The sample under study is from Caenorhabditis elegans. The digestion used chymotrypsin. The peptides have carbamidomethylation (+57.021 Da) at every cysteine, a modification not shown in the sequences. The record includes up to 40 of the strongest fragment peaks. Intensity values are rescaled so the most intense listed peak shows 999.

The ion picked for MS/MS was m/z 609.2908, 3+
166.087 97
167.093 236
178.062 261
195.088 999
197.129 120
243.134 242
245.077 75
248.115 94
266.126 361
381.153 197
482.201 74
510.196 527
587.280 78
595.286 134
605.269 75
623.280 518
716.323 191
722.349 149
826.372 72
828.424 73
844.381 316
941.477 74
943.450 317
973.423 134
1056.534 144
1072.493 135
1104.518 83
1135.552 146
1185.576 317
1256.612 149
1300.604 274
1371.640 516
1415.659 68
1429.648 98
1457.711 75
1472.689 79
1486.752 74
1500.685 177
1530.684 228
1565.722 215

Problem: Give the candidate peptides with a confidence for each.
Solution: GHADEIVQERISDDEL, 99%

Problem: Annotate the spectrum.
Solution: 1104.52 y9, 195.09 b2, 266.13 b3, 381.15 b4, 510.20 b5, 623.28 b6, 722.35 b7, 1135.55 b10, 1565.72 b14, 243.13 y2-H2O, 1185.58 y10-H2O, 248.12 b3-H2O, 605.27 b6-H2O, 167.09 a2, 482.20 a5, 595.29 a6, 245.08 DE internal

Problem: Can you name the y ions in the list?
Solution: y9.

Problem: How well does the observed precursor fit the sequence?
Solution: Compared with the calculated m/z (609.2903), the error amounts to +0.9 ppm.